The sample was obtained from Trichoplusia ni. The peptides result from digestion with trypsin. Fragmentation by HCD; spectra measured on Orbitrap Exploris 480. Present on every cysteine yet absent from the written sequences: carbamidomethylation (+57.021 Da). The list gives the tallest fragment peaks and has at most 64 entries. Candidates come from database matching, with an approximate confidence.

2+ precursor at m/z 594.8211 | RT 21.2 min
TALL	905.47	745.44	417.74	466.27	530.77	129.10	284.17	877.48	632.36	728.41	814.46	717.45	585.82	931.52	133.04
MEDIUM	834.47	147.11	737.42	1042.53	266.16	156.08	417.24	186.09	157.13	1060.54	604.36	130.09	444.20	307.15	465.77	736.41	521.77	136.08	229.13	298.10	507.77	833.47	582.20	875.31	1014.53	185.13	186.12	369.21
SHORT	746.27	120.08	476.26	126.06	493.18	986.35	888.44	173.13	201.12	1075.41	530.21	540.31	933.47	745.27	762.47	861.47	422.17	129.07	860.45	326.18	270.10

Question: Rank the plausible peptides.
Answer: RVYGGVLCHK
Conf.: 99%

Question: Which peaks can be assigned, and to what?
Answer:
129.10 y1-H2O
130.09 y1-NH3
133.04 immonium C(cam)
136.08 immonium Y
147.11 y1
266.16 y2-H2O
284.17 y2
444.20 y3
476.26 b4
521.77 b9^2
585.82 precursor-H2O^2
604.36 a6
632.36 b6
717.45 a7
728.41 b7-NH3
745.44 b7
877.48 a8
888.44 b8-NH3
905.47 b8
933.47 y8
1014.53 a9
1042.53 b9

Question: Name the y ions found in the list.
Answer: y1, y2, y3 and y8.

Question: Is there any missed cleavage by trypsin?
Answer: Missed cleavages: 1; C-terminal to R1.

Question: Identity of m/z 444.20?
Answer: The ion at m/z 444.20 is y3, corresponding to the last 3 residues (CHK), charge 1+.

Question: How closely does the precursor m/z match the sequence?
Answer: Taking 594.8190 as the calculated m/z, the error equals +3.6 ppm.